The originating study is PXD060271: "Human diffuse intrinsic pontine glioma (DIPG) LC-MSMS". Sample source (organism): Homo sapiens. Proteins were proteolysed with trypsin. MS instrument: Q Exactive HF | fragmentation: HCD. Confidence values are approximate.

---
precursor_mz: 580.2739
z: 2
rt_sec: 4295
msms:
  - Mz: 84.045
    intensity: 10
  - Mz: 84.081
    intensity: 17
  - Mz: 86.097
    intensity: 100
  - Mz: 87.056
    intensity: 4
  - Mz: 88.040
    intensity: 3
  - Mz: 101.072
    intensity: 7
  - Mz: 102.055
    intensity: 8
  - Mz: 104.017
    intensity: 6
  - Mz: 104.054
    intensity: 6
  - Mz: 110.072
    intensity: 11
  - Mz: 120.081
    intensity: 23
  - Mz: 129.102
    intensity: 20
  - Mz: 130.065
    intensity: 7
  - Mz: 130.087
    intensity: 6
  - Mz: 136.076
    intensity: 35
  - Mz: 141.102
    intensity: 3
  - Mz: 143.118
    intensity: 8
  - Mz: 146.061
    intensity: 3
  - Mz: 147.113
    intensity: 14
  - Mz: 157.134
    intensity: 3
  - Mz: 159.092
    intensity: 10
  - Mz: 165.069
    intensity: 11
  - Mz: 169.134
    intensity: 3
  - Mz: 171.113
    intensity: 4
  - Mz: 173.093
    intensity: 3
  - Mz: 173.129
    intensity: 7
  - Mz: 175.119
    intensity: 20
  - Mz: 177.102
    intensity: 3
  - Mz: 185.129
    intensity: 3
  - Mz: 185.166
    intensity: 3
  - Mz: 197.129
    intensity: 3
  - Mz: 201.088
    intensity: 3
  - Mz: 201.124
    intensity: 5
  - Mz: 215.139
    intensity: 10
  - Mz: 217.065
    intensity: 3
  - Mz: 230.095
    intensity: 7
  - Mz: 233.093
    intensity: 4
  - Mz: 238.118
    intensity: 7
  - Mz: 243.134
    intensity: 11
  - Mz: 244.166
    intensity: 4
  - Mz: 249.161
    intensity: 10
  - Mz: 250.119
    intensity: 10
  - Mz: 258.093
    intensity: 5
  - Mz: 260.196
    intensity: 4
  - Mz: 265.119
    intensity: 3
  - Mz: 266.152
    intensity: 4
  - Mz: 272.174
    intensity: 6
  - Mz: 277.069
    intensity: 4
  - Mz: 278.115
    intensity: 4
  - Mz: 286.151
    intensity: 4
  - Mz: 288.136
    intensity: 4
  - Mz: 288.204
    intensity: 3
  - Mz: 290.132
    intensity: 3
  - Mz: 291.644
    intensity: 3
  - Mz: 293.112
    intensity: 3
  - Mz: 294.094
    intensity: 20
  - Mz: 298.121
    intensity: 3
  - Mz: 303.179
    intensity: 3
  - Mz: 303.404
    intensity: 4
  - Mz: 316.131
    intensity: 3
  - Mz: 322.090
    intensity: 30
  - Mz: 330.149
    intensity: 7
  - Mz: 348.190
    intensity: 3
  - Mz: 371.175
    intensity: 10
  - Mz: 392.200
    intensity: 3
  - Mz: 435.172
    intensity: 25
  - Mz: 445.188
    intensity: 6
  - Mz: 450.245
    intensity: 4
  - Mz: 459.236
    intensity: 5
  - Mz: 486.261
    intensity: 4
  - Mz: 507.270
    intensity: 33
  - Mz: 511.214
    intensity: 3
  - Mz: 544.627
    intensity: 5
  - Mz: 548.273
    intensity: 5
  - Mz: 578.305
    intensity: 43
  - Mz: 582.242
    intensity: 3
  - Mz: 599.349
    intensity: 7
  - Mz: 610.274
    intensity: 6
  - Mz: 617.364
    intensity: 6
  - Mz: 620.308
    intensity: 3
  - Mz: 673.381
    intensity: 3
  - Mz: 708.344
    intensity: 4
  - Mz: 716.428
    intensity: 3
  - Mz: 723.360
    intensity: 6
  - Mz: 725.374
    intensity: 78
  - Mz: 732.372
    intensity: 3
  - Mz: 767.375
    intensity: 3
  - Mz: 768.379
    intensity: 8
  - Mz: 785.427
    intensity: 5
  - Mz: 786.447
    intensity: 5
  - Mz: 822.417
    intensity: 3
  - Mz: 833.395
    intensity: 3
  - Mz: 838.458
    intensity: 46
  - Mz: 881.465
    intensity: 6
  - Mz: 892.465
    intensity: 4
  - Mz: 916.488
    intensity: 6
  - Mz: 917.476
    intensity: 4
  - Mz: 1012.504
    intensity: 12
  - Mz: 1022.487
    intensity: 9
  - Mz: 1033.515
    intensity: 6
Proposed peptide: M(ox)C(pam)LFAGFQR
Probability: 90%
Modifications: oxidation on M1 and propionamide on C2 | Mass error: +1.6 ppm | Bond coverage: 8 of 8 | Taxon: Homo sapiens | Measured neutral mass: 1158.533 Da | Stretches of unproven order: none
Peak assignments:
175.119  y(1)
303.179  y(2)
450.245  y(3)
507.270  y(4)
578.305  y(5)
725.374  y(6)
838.458  y(7)
1012.504  y(8)
322.090  b(2)
435.172  b(3)
582.242  b(4)
286.151  y(2)-NH3
708.344  y(6)-NH3
258.093  b(2)-CH4SO
371.175  b(3)-CH4SO
294.094  a(2)
548.273  precursor-CH4SO++
288.136  int(C(pam)L)
84.045  imm Q-NH3
86.097  imm L/I
101.072  imm Q
104.054  imm M
120.081  imm F